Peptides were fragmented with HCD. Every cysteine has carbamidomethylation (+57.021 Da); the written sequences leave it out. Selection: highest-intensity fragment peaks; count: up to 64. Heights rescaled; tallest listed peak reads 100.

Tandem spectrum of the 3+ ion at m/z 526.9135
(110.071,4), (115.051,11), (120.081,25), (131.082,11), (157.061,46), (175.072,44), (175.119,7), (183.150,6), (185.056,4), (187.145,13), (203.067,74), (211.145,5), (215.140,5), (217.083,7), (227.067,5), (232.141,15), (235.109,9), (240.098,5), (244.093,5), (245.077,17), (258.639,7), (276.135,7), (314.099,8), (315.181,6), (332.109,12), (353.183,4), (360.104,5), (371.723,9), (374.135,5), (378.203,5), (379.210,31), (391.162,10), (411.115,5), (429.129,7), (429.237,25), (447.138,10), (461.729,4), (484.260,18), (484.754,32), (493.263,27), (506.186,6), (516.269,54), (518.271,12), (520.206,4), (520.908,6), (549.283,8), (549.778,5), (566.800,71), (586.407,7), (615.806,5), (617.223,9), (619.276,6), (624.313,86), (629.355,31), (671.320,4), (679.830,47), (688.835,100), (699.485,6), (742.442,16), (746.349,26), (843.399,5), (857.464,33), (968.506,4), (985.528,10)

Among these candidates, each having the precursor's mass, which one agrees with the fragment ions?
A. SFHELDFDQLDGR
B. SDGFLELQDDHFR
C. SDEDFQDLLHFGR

Final answer: C, SDEDFQDLLHFGR. Series b and y, matched ions: 4 for A, 4 for B and 20 for C.

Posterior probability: 0.99
Fragment assignments:
110.071 imm. H
120.081 imm. F
175.072 a2
175.119 y1
185.056 b2-H2O
203.067 b2
217.083 DE-CO internal
227.067 DE-H2O internal
232.141 y2
244.093 QD internal
245.077 DE internal
258.639 y4^2
276.135 FQ internal
314.099 b3-H2O
315.181 y5^2
332.109 b3
360.104 DED internal
371.723 y6^2
379.210 y3
391.162 DFQ internal
429.129 b4-H2O
429.237 y7^2
447.138 b4
484.260 y8-H2O^2
484.754 y8-NH3^2
493.263 y8^2
506.186 DFQD internal
516.269 y4
520.206 EDFQ internal
520.908 p-H2O^3
566.800 y9^2
615.806 y10-NH3^2
624.313 y10^2
629.355 y5
679.830 y11-H2O^2
688.835 y11^2
742.442 y6
746.349 y12^2
857.464 y7
968.506 y8-NH3
985.528 y8